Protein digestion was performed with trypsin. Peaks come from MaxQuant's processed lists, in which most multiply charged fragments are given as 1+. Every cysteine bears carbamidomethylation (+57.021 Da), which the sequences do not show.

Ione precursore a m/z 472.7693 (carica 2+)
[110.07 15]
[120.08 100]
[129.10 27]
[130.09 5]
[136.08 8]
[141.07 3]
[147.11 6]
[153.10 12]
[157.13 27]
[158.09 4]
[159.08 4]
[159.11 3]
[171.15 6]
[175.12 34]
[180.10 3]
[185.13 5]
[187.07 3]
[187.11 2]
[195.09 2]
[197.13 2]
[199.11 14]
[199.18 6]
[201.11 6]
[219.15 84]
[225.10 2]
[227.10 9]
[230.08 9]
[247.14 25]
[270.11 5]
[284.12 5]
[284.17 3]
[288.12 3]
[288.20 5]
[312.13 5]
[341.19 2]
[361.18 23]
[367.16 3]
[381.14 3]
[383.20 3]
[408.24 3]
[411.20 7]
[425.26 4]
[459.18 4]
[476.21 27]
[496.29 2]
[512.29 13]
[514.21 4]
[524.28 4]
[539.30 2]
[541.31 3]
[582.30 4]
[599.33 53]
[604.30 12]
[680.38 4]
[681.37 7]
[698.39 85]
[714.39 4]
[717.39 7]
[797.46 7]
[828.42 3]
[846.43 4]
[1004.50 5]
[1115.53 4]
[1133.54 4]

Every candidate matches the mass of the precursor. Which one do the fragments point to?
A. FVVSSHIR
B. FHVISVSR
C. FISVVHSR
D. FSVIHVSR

Choose A, FVVSSHIR.

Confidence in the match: secure, 99%
Explained peaks: 175.12 -> y1 | 288.20 -> y2 | 425.26 -> y3 | 512.29 -> y4 | 599.33 -> y5 | 698.39 -> y6 | 797.46 -> y7 | 247.14 -> b2 | 158.09 -> y1-NH3 | 408.24 -> y3-NH3 | 582.30 -> y5-NH3 | 680.38 -> y6-H2O | 681.37 -> y6-NH3 | 219.15 -> a2 | 159.11 -> VS-CO internal | 187.11 -> VS internal | 225.10 -> SH internal | 312.13 -> SSH internal | 411.20 -> VSSH internal | 110.07 -> immonium H | 120.08 -> immonium F